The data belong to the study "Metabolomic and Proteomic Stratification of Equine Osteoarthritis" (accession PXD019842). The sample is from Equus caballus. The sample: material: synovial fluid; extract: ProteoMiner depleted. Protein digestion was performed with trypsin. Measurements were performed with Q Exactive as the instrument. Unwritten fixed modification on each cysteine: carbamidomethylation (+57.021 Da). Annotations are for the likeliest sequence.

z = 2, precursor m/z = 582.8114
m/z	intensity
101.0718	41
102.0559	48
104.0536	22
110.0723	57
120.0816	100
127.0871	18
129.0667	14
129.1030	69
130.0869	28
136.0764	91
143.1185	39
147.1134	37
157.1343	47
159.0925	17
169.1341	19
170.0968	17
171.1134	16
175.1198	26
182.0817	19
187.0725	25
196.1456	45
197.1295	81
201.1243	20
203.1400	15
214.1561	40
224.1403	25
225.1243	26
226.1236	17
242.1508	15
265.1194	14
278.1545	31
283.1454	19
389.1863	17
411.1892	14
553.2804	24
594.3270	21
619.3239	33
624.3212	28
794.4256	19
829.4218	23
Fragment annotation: {"y1 +K": 147.1134, "y2 +M": 278.1545, "y4 +FQ": 553.2804, "y5 +A": 624.3212, "y7 +GL": 794.4256, "b2 +QL": 242.1508, "y1-H2O": 129.1030, "y1-NH3": 130.0869, "y3-NH3": 389.1863, "b2-H2O": 224.1403, "b2-NH3": 225.1243, "b4-NH3": 411.1892, "b6-H2O": 594.3270, "a1": 101.0718, "a2": 214.1561, "imm. E": 102.0559, "imm. M": 104.0536, "imm. F": 120.0816}
Matches:
#1 QLEGLAFQMK (prob. 99%)
Modifications: none | Precursor error: +6.3 ppm | Bond coverage: 6 of 9 | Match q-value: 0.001 | Protein match: Apolipoprotein A-IV (APOA4, F6RZ27) | Protein positions: 240-249 | Precursor neutral mass: 1163.608 Da